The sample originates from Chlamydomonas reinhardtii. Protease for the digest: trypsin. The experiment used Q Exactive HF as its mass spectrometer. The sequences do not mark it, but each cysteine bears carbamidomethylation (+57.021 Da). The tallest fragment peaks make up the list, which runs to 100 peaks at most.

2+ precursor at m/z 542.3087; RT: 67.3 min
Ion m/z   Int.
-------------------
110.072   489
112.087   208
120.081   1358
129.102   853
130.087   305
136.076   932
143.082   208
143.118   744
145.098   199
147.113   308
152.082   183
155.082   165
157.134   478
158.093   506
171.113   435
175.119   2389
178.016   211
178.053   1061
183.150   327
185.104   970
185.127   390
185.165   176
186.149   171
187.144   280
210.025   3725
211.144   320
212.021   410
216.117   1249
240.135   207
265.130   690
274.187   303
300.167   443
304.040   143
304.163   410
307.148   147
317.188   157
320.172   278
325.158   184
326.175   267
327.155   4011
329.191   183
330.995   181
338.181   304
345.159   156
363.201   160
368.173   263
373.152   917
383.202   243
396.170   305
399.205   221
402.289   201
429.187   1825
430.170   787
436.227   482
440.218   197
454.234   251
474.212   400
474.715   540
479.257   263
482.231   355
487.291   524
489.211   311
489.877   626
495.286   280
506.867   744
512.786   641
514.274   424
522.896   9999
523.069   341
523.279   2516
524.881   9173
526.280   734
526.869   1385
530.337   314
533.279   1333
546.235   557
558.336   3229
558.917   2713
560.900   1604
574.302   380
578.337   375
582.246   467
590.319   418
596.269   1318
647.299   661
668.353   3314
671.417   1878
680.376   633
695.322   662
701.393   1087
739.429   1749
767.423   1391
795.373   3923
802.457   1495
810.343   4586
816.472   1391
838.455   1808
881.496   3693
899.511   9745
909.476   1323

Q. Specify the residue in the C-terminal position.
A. It is arginine (R).

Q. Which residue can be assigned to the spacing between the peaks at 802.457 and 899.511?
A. The peaks are 97.054 apart, matching proline (P) with residue mass 97.053.

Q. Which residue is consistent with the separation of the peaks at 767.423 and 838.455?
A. With a residue mass of 71.037, alanine (A) matches the gap of 71.032.

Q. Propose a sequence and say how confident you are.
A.
1) (+27.99)-RPMLAAVAAR - high

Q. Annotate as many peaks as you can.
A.
- immonium R-NH3, 112.09
- y1-NH3, 158.09
- y1, 175.12
- b1, 185.10
- b2-NH3, 265.13
- y3-NH3, 300.17
- y3, 317.19
- b3-NH3, 396.17
- y5, 487.29
- b4, 526.28
- y6, 558.34
- b6, 668.35
- y7, 671.42
- a7, 739.43
- b7, 767.42
- y8, 802.46
- b8, 838.46
- y9, 899.51

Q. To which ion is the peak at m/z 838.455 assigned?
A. The signal at m/z 838.455 corresponds to b8, namely the first 8 residues (RPMLAAVA), charge 1+.

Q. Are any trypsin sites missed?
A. No missed sites.